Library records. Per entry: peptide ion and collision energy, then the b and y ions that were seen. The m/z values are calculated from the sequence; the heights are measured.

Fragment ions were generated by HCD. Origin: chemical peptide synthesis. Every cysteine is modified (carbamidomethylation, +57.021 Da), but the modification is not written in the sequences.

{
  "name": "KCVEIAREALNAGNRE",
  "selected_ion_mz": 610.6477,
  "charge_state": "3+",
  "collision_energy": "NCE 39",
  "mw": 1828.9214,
  "mz_array": [148.06, 289.13, 304.16, 388.20, 418.20, 475.23, 517.24, 546.26, 565.29, 600.81, 630.33, 657.35, 660.31, 701.37, 721.87, 763.89, 771.41, 773.39, 844.43, 851.42, 973.47],
  "intensity_array": [7, 18, 5, 3, 3, 14, 1, 16, 4, 15, 1, 45, 23, 1, 42, 3, 70, 11, 19, 100, 12],
  "assignment": ["y1", "b2", "y2", "b3", "y3", "y4", "b4", "y5", "y10²⁺", "y11²⁺", "b5", "y12²⁺", "y6", "b6", "y13²⁺", "b14²⁺", "y14²⁺", "y7", "y8", "y15²⁺", "y9"]
}

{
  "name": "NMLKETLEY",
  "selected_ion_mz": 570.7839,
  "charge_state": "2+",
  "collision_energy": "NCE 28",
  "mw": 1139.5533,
  "mz_array": [182.08, 246.09, 311.12, 359.17, 415.73, 424.21, 480.25, 487.27, 513.76, 616.31, 717.36, 782.39, 830.44, 895.48, 959.49, 1026.52],
  "intensity_array": [100, 31, 10, 18, 2, 1, 3, 1, 2, 8, 22, 26, 31, 53, 36, 3],
  "assignment": ["y1", "b2", "y2", "b3", "b7²⁺", "y3", "b8²⁺", "b4", "y8²⁺", "b5", "b6", "y6", "b7", "y7", "b8", "y8"]
}

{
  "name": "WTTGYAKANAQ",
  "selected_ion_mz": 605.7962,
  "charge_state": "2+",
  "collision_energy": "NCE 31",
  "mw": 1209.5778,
  "mz_array": [147.08, 218.11, 288.13, 332.16, 389.18, 403.19, 462.23, 497.24, 531.29, 602.33, 765.39, 808.40, 822.41, 879.44, 923.46, 993.48, 1024.51, 1064.52],
  "intensity_array": [47, 20, 43, 3, 3, 4, 3, 2, 33, 48, 20, 3, 49, 7, 100, 7, 30, 6],
  "assignment": ["y1", "y2", "b2", "y3", "b3", "y4", "y9²⁺", "b9²⁺", "y5", "y6", "y7", "b7", "y8", "b8", "y9", "b9", "y10", "b10"]
}

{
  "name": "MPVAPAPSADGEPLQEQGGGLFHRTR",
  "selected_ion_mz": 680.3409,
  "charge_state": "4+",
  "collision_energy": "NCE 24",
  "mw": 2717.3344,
  "mz_array": [328.17, 399.21, 496.26, 500.78, 532.62, 564.80, 567.30, 629.33, 656.66, 693.36, 718.02, 749.90, 751.38, 774.05, 798.42, 822.42, 862.95, 891.46, 937.44, 948.97, 984.49, 994.47, 1028.00, 1123.51],
  "intensity_array": [2, 6, 1, 3, 69, 7, 24, 12, 2, 19, 7, 7, 7, 2, 100, 6, 3, 11, 5, 9, 3, 7, 3, 16],
  "assignment": ["b3", "b4", "b5", "y9²⁺", "y14³⁺", "y10²⁺", "b6", "y11²⁺", "y18³⁺", "y12²⁺", "y20³⁺", "y13²⁺", "b8", "y22³⁺", "y14²⁺", "b9", "y15²⁺", "y16²⁺", "b10", "y17²⁺", "y18²⁺", "b11", "y19²⁺", "b12"]
}

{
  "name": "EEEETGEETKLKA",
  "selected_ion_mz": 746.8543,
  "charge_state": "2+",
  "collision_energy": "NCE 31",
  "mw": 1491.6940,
  "mz_array": [218.15, 259.09, 331.23, 388.14, 459.33, 488.77, 517.18, 553.29, 560.38, 617.81, 682.33, 689.42, 702.33, 818.46, 875.48, 976.53, 1105.57, 1234.62, 1275.56],
  "intensity_array": [55, 100, 22, 23, 10, 20, 17, 13, 22, 22, 16, 32, 16, 22, 93, 92, 49, 37, 24],
  "assignment": ["y2", "b2", "y3", "b3", "y4", "y9²⁺", "b4", "y10²⁺", "y5", "y11²⁺", "y12²⁺", "y6", "b12²⁺", "y7", "y8", "y9", "y10", "y11", "b11"]
}

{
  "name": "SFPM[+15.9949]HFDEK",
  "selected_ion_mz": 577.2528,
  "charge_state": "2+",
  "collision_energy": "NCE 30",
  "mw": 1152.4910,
  "mz_array": [147.11, 235.11, 276.16, 391.18, 411.68, 460.20, 533.74, 538.25, 675.31, 822.35, 878.35, 919.40],
  "intensity_array": [9, 15, 27, 4, 2, 100, 6, 7, 21, 7, 4, 54],
  "assignment": ["y1", "b2", "y2", "y3", "y6²⁺", "y7²⁺", "y8²⁺", "y4", "y5", "y6", "b7", "y7"]
}

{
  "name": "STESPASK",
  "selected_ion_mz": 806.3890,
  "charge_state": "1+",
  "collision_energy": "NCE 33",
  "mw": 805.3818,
  "mz_array": [147.11, 189.09, 234.14, 305.18, 318.13, 402.23, 405.16, 489.27, 502.21, 573.25, 618.31, 660.28, 719.36],
  "intensity_array": [2, 7, 26, 8, 8, 100, 11, 34, 4, 6, 7, 5, 2],
  "assignment": ["y1", "b2", "y2", "y3", "b3", "y4", "b4", "y5", "b5", "b6", "y6", "b7", "y7"]
}

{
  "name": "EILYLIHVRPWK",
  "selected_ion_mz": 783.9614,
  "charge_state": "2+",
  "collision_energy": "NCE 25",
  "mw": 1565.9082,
  "mz_array": [243.13, 356.22, 430.24, 519.28, 586.35, 606.36, 632.37, 662.90, 685.41, 710.91, 719.44, 745.45, 822.47, 882.51, 935.56, 981.58, 1048.64, 1137.68, 1211.70],
  "intensity_array": [43, 49, 46, 19, 41, 62, 17, 69, 46, 37, 17, 15, 100, 16, 78, 20, 43, 41, 20],
  "assignment": ["b2", "b3", "y3", "b4", "y4", "y9²⁺", "b5", "y10²⁺", "y5", "b11²⁺", "y11²⁺", "b6", "y6", "b7", "y7", "b8", "y8", "b9", "y9"]
}